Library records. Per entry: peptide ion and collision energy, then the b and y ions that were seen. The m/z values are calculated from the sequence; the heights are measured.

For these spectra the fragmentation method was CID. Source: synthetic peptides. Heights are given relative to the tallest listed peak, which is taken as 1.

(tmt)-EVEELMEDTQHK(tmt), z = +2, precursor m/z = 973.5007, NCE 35
BEGIN PEAKS
359.21 = 0.17 b1
376.28 = 0.31 y1
458.28 = 0.14 b2
493.76 = 0.02 y6^2+
513.33 = 0.32 y2
559.28 = 0.06 y7^2+
587.32 = 0.30 b3
641.39 = 0.05 y3
716.37 = 0.53 b4
742.44 = 1.00 y4
744.86 = 0.03 y10^2+
785.87 = 0.03 b11^2+
794.40 = 0.08 y11^2+
829.45 = 0.46 b5
857.47 = 0.29 y5
960.49 = 0.17 b6
986.51 = 0.15 y6
1089.53 = 0.27 b7
1117.55 = 0.34 y7
1204.56 = 0.81 b8
1230.64 = 0.23 y8
1305.61 = 0.07 b9
1359.68 = 0.15 y9
1433.67 = 0.18 b10
1488.72 = 0.13 y10
1570.73 = 0.14 b11
1587.79 = 0.15 y11
END PEAKS

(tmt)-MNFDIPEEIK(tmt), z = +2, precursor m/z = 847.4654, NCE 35
BEGIN PEAKS
361.21 = 0.04 b1
376.28 = 0.17 y1
475.25 = 0.05 b2
489.36 = 0.14 y2
618.40 = 0.15 y3
622.32 = 0.05 b3
737.35 = 1.00 b4
747.45 = 0.04 y4
850.43 = 0.06 b5
957.58 = 0.42 y6
1072.61 = 0.06 y7
1076.53 = 0.05 b7
1205.57 = 0.08 b8
1219.68 = 0.03 y8
1318.66 = 0.05 b9
1333.72 = 0.06 y9
END PEAKS

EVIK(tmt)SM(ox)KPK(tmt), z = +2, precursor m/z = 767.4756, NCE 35
BEGIN PEAKS
229.12 = 0.02 b2
342.20 = 0.02 b3
350.23 = 0.02 b4^2+
376.28 = 0.44 y1
393.75 = 0.02 b5^2+
473.33 = 0.16 y2
531.31 = 0.02 b7^2+
596.88 = 0.84 y6^2+
601.42 = 0.02 y3
653.42 = 0.66 y7^2+
699.46 = 1.00 b4
702.95 = 0.24 y8^2+
748.46 = 0.02 y4
835.49 = 0.73 y5
1061.62 = 0.04 b7
1158.68 = 0.35 b8
1192.75 = 0.20 y6
1305.83 = 0.18 y7
END PEAKS

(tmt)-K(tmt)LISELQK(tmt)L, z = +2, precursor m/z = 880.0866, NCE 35
BEGIN PEAKS
473.79 = 0.05 y6^2+
489.36 = 0.16 y2
515.34 = 0.03 b5^2+
571.88 = 0.02 b6^2+
586.88 = 0.13 y8^2+
587.43 = 0.40 b1
617.42 = 0.13 y3
635.91 = 0.05 b7^2+
700.51 = 0.26 b2
730.50 = 0.29 y4
813.60 = 0.32 b3
814.54 = 1.00 b8^2+
859.55 = 0.08 y5
900.63 = 0.08 b4
946.58 = 0.37 y6
1029.67 = 0.28 b5
1059.66 = 0.22 y7
1142.75 = 0.14 b6
1172.75 = 0.34 y8
1270.81 = 0.20 b7
END PEAKS

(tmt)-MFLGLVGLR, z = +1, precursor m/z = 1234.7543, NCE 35
BEGIN PEAKS
361.21 = 0.07 b1
444.29 = 0.03 y4
508.28 = 0.31 b2
557.38 = 0.02 y5
614.40 = 0.03 y6
621.36 = 0.34 b3
678.38 = 0.74 b4
727.48 = 0.04 y7
791.47 = 1.00 b5
874.55 = 0.05 y8
890.54 = 0.77 b6
947.56 = 0.73 b7
1060.64 = 0.49 b8
END PEAKS